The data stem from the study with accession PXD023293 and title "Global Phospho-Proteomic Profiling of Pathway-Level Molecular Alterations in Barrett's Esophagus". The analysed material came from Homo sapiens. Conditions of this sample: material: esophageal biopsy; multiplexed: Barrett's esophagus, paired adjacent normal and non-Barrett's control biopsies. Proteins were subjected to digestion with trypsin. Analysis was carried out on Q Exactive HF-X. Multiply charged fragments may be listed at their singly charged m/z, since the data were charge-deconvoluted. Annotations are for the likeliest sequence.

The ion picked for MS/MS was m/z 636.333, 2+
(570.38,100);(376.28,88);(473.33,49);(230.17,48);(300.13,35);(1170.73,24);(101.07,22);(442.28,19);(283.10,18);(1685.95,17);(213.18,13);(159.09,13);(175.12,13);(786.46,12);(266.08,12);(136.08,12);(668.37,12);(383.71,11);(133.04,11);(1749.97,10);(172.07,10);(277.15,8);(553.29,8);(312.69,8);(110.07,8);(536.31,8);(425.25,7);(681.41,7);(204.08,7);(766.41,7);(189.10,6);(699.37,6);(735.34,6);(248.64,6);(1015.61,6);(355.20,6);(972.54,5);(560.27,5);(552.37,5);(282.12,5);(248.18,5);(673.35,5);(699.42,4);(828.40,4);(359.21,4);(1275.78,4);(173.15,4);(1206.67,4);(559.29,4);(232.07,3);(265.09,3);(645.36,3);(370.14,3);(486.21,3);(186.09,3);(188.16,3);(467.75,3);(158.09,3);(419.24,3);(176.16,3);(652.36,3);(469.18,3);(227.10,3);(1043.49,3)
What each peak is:
376.28 → y1 +K[TMT6plex]
473.33 → y2 +P
570.38 → y3 +P
699.42 → y4 +E
786.46 → y5 +S
972.54 → y6 +W
172.07 → b2 +NG
300.13 → b3 +Q
486.21 → b4 +W
552.37 → y3-H2O
681.41 → y4-H2O
282.12 → b3-H2O
283.10 → b3-NH3
469.18 → b4-NH3
158.09 → internal-GQ-CO
186.09 → internal-GQ
227.10 → internal-EP
101.07 → imm(Q)
159.09 → imm(W)
230.17 → cleaved tag
Suggested sequence: NGQWSEPPK[TMT6plex]
Chance of being right: 99%
Runners-up: none
Modifications: a TMT 6/10/11-plex tag on K9 | Formula: C54[13C]4H87N14[15N]O17 | Calculated mass: 1270.6509 Da | Share of listed intensity explained: 58% | Measured neutral mass: 1270.651 Da | Residues the ladder does not order: N1-G2